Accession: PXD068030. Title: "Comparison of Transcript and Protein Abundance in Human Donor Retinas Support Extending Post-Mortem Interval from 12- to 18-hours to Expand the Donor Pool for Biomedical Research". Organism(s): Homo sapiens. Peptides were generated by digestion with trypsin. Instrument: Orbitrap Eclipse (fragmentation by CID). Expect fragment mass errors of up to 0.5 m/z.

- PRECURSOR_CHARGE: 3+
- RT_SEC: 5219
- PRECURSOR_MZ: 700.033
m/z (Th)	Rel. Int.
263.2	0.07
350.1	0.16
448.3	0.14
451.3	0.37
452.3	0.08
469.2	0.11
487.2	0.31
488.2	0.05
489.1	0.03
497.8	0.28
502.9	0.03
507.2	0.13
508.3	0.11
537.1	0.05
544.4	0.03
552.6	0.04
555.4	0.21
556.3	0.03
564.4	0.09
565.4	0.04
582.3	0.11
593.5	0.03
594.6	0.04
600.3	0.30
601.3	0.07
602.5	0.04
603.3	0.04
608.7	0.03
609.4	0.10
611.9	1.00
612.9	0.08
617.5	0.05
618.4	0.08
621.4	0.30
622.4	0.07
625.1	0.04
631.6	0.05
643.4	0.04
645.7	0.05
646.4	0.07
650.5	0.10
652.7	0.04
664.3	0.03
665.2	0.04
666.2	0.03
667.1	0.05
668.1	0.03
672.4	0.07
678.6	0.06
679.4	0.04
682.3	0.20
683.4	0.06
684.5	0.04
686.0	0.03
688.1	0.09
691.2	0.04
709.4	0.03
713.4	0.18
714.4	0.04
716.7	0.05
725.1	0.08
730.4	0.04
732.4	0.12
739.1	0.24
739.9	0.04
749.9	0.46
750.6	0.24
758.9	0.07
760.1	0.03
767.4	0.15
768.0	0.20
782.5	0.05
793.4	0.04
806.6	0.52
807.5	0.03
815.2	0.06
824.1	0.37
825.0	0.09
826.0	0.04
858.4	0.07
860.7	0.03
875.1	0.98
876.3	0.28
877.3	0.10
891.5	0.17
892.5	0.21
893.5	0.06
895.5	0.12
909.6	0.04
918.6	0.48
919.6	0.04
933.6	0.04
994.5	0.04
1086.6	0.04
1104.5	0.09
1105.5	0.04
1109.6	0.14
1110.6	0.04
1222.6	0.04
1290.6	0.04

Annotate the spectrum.
y2 +PM(+15.99) at 263.2 | y3 +S at 350.1 | y4 +H at 487.2 | y5 +I at 600.3 | y6 +L at 713.4 | y9 +DLY at 1104.5 | b3 +(+304.21)-AQL at 617.5 | b4 +D at 732.4 | b5 +Y at 895.5 | b5^2 at 448.3 | b6 +V at 994.5 | b6^2 at 497.8 | b7 +D at 1109.6 | b7^2 at 555.4 | b8 +L at 1222.6 | b8^2 at 611.9 | b10^2 +YL at 749.9 | b11^2 +I at 806.6 | b12^2 +H at 875.1 | b13^2 +S at 918.6 | y4-18 at 469.2 | y5-18 at 582.3 | y7-18 at 858.4 | y9-18 at 1086.6 | y4 isotope at 488.2 | y5 isotope at 601.3 | y9 isotope at 1105.5 | b7 isotope at 1110.6

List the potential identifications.
(+304.21)-AQLDYVDLYLIHSPM(+15.99) [probable, 90%]; (+304.21)-AQLDYVDLYLIHSP(+15.99)M [unlikely, 5%]
Same sequence; the site is what is uncertain.

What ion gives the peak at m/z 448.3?
What appears at m/z 448.3 is b5^2, namely the first 5 residues (AQLDY), charge 2+.

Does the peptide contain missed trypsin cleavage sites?
Missed cleavages: none.